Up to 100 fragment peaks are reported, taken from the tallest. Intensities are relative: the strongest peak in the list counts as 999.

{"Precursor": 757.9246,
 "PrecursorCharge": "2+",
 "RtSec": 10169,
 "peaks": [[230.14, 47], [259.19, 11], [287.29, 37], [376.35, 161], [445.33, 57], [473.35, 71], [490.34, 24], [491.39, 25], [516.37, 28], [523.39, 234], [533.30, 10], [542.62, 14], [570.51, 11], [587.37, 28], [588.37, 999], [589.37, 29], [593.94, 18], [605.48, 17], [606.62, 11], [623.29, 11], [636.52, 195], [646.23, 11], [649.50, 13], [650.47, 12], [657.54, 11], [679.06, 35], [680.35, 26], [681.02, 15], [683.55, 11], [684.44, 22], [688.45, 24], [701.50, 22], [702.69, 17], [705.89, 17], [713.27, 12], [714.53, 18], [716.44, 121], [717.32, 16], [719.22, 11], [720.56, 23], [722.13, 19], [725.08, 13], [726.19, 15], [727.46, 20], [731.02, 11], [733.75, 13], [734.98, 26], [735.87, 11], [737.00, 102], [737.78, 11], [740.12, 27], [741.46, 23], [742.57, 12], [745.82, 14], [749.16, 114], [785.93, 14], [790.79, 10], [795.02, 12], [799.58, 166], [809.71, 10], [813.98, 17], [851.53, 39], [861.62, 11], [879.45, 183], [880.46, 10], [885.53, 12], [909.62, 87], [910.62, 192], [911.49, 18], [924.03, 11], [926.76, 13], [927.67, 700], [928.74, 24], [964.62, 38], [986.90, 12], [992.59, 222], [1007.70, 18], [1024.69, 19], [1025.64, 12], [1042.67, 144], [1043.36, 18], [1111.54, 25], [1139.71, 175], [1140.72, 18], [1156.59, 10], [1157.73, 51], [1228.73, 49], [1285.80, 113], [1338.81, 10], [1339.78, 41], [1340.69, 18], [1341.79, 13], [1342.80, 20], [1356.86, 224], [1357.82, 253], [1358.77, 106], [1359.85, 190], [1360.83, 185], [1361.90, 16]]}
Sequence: [+229.1629]-GWDQYLFK[+229.1629]
ID confidence: very high
Calculated monoisotopic mass: 1513.8335 Da
Precursor error: +0.8 ppm
Share of listed intensity explained: 64%
Backbone bonds with an ion: 7 of 7
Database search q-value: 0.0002
Protein match: F-box/WD repeat-containing protein 11 (FBXW11, Q9UKB1)
Residues whose order the peaks leave open: none
Interpreted peaks:
  287.29 b1
  376.35 y1
  445.33 a2
  473.35 b2
  523.39 y2
  588.37 b3
  589.37 b3 iso1
  636.52 y3
  688.45 a4
  716.44 b4
  717.32 b4 iso1
  749.16 prec-18^2
  799.58 y4
  851.53 a5
  879.45 b5
  880.46 b5 iso1
  909.62 y5-18
  910.62 y5-17
  911.49 y5-17 iso1
  927.67 y5
  928.74 y5 iso1
  964.62 a6
  992.59 b6
  1042.67 y6
  1139.71 b7
  1140.72 b7 iso1
  1228.73 y7

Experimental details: The analysed material came from Homo sapiens. Conditions of this sample: run type: fraction series; strain: Jurkat; material: cells; health: T-cell acute lymphoblastic leukemia cell line; time: 4 hours; tmt channels: vehicle (DMSO) x3, ALV1 1 µM, ALV2 1 µM; fraction: 20. Digestion: trypsin. The fragmentation method was CID, and the measurements were made on Orbitrap Fusion Lumos. MS2 resolution: low (0.5 m/z tolerance).